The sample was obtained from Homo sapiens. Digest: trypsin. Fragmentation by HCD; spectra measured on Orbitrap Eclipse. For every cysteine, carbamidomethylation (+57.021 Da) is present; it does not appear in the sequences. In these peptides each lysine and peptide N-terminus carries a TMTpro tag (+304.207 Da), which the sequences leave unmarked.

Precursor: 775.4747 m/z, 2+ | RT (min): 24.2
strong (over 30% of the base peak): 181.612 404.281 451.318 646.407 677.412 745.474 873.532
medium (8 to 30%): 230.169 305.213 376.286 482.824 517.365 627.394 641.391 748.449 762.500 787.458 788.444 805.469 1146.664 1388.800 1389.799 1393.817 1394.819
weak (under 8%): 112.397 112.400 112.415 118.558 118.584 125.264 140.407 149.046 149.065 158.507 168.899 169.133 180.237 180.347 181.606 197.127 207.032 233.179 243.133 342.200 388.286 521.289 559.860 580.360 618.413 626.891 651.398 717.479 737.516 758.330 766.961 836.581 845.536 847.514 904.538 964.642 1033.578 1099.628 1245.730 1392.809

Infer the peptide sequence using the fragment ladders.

Precursor at m/z 775.4747 and 2+, hence neutral mass 1548.935 Da.

The y series goes from the C-terminus, and its starting value is water plus a proton (19.018):
y1 451.318: +432.300 = K(+304.21)
y2 580.360: +129.042 = E
y3 677.412: +97.052 = P
y4 805.469: +128.057 = Q
y5 904.538: +99.069 = V
y6 1033.578: +129.040 = E
y7 1146.664: +113.086 = L/I
MH+ - last y ion: 403.28 = V with the terminal +304.21

b fragments, read from the N-terminus, starting with one proton (1.007):
b1 404.281: +403.274 = V with the terminal +304.21
b2 517.365: +113.084 = L/I
b3 646.407: +129.042 = E
b4 745.474: +99.067 = V
b5 873.532: +128.058 = Q
b7 1099.628: +226.096 = maybe E + P; order not shown
Delta mass, final b ion to full peptide (MH+ minus water): 432.30 = K(+304.21)

The matched peptide reads VLEVQPEK and has a calculated mass of 1548.937 Da. The masses do not tell L from I, so that choice is not read from the ladders.

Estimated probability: 0.99
Ions assigned:
451.318: y1
580.360: y2
677.412: y3
805.469: y4
904.538: y5
1033.578: y6
1146.664: y7
404.281: b1
517.365: b2
646.407: b3
745.474: b4
873.532: b5
1099.628: b7
787.458: y4-H2O
788.444: y4-NH3
376.286: a1
618.413: a3
717.479: a4
845.536: a5
766.961: prec-NH3(2+)
243.133: int LE
342.200: int LEV
305.213: whole tag